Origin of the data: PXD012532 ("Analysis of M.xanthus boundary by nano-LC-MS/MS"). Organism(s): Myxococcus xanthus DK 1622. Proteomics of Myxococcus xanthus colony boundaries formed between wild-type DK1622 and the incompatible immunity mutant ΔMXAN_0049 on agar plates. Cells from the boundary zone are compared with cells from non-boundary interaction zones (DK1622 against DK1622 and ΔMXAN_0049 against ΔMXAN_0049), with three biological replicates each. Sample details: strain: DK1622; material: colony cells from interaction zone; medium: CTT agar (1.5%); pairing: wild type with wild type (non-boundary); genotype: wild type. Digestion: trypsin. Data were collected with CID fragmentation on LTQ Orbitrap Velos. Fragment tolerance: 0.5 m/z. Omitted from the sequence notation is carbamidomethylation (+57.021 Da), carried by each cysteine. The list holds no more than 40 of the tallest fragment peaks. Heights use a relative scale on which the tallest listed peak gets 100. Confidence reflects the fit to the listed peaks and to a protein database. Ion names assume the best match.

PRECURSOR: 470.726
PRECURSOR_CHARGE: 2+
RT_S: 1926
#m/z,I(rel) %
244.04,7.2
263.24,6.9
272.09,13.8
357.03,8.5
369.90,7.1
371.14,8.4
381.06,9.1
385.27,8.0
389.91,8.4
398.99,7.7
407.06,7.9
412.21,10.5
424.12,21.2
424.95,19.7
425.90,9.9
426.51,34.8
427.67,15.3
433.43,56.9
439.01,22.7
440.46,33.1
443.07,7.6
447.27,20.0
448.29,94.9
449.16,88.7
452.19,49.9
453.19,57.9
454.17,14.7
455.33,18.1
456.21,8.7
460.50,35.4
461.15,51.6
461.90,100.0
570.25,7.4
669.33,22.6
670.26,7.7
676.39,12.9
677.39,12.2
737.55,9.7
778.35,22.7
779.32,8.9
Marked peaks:
mz,ion
244.04,a3
272.09,b3
371.14,b4
389.91,b9²⁺
433.43,y6 or b10²⁺
461.90,prec-H2O²⁺
570.25,y7
669.33,y8
670.26,y8 13C
778.35,b9
779.32,b9 13C
Ranking: {"DGVVHAGAASG": 0.40}
Precursor neutral mass: 939.437 Da